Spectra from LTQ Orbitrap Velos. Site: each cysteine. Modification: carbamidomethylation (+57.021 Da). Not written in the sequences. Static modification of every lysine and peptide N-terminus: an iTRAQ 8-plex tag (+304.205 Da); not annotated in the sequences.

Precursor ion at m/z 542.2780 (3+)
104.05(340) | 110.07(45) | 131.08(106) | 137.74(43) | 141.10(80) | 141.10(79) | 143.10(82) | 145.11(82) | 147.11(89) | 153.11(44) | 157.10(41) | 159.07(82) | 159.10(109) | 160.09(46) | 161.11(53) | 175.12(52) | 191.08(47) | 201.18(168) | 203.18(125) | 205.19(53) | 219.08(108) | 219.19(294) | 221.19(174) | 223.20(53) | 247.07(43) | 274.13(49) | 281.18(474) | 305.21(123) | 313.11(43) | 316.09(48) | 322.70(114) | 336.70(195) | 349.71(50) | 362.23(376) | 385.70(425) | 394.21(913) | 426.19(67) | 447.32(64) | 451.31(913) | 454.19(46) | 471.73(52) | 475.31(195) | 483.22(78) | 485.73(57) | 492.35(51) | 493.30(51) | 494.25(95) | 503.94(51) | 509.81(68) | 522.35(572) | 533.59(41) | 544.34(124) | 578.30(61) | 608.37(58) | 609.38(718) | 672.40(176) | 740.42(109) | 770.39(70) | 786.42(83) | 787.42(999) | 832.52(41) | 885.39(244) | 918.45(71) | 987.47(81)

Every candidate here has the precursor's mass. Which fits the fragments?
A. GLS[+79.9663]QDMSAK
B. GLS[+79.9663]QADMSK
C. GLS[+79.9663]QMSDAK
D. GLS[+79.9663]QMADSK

Option: A; peptide: GLS[+79.9663]QDMSAK.

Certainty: 0.99
Interpreted peaks: 104.05 (Imm-M) | 131.08 (SA-CO internal) | 159.07 (SA internal) | 191.08 (MS-CO internal) | 219.08 (MS internal) | 247.07 (DM internal) | 305.21 (tag ion) | 362.23 (b1+) | 447.32 (a2+) | 451.31 (y1+) | 475.31 (b2+) | 522.35 (y2+) | 544.34 (b3-H3PO4+) | 609.38 (y3+) | 672.40 (b4-H3PO4+) | 740.42 (y4+) | 787.42 (b5-H3PO4+) | 885.39 (b5+)